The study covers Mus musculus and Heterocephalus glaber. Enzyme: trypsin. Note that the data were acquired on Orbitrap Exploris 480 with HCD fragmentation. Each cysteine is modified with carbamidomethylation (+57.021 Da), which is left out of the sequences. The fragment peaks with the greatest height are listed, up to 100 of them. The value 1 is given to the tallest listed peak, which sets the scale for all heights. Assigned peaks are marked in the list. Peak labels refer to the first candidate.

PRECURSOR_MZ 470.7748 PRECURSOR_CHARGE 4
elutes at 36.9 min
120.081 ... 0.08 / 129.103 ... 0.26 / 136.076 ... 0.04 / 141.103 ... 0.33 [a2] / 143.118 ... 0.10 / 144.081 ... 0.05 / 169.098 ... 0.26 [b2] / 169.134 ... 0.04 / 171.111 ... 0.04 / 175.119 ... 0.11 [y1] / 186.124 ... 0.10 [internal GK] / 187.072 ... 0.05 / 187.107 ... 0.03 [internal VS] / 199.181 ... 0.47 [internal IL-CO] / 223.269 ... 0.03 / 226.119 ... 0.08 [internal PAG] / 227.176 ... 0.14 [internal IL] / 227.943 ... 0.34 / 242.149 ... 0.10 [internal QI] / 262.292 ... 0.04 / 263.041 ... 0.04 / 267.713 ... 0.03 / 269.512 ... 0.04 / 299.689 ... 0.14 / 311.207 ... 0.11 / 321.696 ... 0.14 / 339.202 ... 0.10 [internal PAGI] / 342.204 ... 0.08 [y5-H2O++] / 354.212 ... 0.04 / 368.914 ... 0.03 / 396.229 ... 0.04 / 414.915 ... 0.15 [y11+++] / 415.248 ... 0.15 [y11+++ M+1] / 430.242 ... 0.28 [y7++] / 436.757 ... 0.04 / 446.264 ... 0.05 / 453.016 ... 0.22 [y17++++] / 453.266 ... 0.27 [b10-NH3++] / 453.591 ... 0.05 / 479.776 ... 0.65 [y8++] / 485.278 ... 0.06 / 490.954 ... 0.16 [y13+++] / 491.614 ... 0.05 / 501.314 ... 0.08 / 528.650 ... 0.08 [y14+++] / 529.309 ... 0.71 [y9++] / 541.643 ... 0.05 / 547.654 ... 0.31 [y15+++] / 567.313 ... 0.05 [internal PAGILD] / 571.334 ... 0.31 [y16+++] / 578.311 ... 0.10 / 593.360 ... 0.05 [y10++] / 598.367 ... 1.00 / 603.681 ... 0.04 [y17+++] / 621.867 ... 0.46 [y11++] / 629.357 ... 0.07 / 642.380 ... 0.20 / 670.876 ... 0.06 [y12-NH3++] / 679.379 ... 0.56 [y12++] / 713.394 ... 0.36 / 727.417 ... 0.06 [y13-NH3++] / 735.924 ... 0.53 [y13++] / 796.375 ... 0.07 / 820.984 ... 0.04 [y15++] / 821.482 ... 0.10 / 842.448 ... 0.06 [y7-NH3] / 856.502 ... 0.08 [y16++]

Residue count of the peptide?
18 amino acid residues.

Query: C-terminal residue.
Arginine, symbol R.

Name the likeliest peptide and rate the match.
APAGILDGKVVSAQIRER
Assignment confidence: secure, 99%
Close rivals: -